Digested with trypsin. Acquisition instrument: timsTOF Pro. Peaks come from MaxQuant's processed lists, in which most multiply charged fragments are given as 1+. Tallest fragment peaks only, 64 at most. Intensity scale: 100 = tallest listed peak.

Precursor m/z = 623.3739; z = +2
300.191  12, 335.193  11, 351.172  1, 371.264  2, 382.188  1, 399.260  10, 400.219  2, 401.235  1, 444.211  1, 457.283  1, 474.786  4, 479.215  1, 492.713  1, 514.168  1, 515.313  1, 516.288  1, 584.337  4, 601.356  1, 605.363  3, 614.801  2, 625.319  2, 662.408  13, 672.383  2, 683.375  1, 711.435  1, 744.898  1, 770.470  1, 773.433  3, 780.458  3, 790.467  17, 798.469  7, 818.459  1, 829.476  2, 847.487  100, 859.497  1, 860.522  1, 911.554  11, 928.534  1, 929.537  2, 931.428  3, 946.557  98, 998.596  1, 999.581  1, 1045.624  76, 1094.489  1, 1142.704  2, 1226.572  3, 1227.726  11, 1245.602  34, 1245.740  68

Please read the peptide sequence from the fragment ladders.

The 2+ precursor ion, m/z 623.3739, has neutral mass 1244.733 Da.

y-ion series, C-terminus onward, starting at 19.018 (water plus a proton):
y 335.193: +316.175 = residues left unassigned
y 662.408: +327.215 = residues left unassigned
y 790.467: +128.059 = Q
y 847.487: +57.020 = G
y 946.557: +99.070 = V
y 1045.624: +99.067 = V
The gap from the last y ion to the whole peptide (MH+) is 200.12, which corresponds to tentatively L/I + S, or T + V, order unknown

We read the b series from the N-terminus, starting from a proton (1.007):
b 300.191: +299.184 = residues left unassigned
b 399.260: +99.069 = V
b 584.337: +185.077 = tentatively A + N, or G + Q, order unknown
b 798.469: +214.132 = tentatively L/I + T, order unknown
b 911.554: +113.085 = L/I
b 998.596: +87.042 = S
From the final b ion to the full peptide (MH+, water subtracted): 229.13 = tentatively K + T, order unknown

These singly charged ions give only part of the sequence: <gap 200.12>VVGQ<gap 214.132>LS<gap 229.13>. Leu and Ile weigh the same, so both are written L.

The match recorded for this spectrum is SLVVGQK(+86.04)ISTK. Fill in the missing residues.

The gap of 200.12 is SL, calculated 200.116.
The gap of 214.132 is K(+86.04), calculated 214.132.
The gap of 229.13 is TK, calculated 229.143.
The peptide's calculated mass is 1244.734 Da.

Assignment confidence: 90%
Ion assignments: 300.191 b3+; 335.193 y3+; 371.264 a4+; 399.260 b4+; 400.219 int. GQK(+86.04); 584.337 b6+; 662.408 y5+; 773.433 y6-NH3+; 780.458 b7-H2O+; 790.467 y6+; 798.469 b7+; 829.476 y7-H2O+; 847.487 y7+; 911.554 b8+; 929.537 y8-NH3+; 946.557 y8+; 998.596 b9+; 1045.624 y9+; 1245.740 precursor+